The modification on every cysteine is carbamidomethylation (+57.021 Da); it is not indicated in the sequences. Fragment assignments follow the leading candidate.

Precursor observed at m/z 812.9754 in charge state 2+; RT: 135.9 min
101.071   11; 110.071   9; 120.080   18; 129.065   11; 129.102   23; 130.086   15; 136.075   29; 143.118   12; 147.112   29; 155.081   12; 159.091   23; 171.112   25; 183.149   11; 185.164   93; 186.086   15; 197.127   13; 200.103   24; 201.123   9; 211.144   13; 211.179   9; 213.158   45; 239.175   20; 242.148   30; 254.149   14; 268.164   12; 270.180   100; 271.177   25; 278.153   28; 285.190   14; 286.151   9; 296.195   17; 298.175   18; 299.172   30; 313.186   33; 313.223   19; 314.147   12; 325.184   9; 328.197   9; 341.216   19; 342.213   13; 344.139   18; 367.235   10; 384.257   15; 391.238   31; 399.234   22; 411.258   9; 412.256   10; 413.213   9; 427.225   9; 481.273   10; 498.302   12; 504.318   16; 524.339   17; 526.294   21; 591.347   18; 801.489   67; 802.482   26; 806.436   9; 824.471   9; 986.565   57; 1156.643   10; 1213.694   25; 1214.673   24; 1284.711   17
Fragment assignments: 147.112 y1, 278.153 y2, 391.238 y3, 504.318 y4, 591.347 y5, 801.489 y7, 986.565 y9, 1213.694 y12, 1284.711 y13, 213.158 b2, 270.180 b3, 341.216 b4, 412.256 b5, 526.294 b7, 824.471 b10, 129.102 y1-H2O, 130.086 y1-NH3, 185.164 a2, 313.223 a4, 384.257 a5, 498.302 a7, 129.065 internal GA, 143.118 internal LG-CO, 171.112 internal LG, 183.149 internal PL-CO, 186.086 internal GQ, 200.103 internal GAA, 201.123 internal LS, 211.144 internal PL, 242.148 internal LGA, 298.175 internal PLS, 299.172 internal IGQ, 313.186 internal LGAA, 411.258 internal PLSL, 524.339 internal PLSLL, 101.071 Q immonium
Top hit: VLGAAGGIGQPLSLLMK (near certain, 99%)
Modified residues: none
Theoretical neutral mass: 1623.9382 Da
Bond coverage: 12 of 16
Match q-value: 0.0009
Residues the ladder does not order: V1-L2, G9-Q10, P11-L12

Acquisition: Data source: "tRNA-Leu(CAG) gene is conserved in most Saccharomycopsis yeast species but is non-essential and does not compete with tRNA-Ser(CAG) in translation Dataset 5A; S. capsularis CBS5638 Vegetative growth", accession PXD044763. In terms of species, the sample is from Saccharomycopsis capsularis. The sample: strain: CBS5638; material: cells; time: 3 days (vegetative growth); medium: YPD agar. Digest: trypsin. Instrument: Q Exactive; fragmentation: HCD.